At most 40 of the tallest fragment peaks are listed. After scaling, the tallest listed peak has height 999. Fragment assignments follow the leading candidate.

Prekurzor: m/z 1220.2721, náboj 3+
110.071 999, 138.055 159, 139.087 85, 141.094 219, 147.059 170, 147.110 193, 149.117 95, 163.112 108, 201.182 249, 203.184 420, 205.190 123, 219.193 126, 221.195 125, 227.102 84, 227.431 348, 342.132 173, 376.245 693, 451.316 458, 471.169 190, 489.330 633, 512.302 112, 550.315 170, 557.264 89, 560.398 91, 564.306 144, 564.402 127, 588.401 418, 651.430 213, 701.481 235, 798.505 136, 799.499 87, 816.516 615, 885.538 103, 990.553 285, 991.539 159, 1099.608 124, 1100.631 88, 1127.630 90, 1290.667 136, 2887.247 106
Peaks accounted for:
110.071 → immonium H
227.102 → internal PE
376.245 → b1
451.316 → y1
471.169 → internal PEDE
489.330 → b2
560.398 → a3
564.306 → b7(2+)
564.402 → y2
588.401 → b3
651.430 → y3
701.481 → b4
798.505 → y4
816.516 → b5
990.553 → b6
1127.630 → b7
1290.667 → b8
Sequence: [iTRAQ8plex]-ALVLDC[Propionamide]HYPEDEIGQEDDQSDIFSIK[iTRAQ8plex]
Confidence: 0.40
Not ruled out: something unlisted [0.60]
Neutral mass: 3657.794 Da

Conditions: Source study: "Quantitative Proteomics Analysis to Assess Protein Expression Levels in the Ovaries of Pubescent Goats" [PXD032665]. Sample source (organism): Capra hircus. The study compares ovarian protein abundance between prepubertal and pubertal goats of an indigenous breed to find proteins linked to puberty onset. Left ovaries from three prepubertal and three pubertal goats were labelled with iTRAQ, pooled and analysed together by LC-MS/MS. The sample: strain: Anhui white goat; material: ovary; itraq mix: prepubertal and pubertal ovaries. For digestion, trypsin was used. Tandem mass spectra were obtained on Q Exactive HF.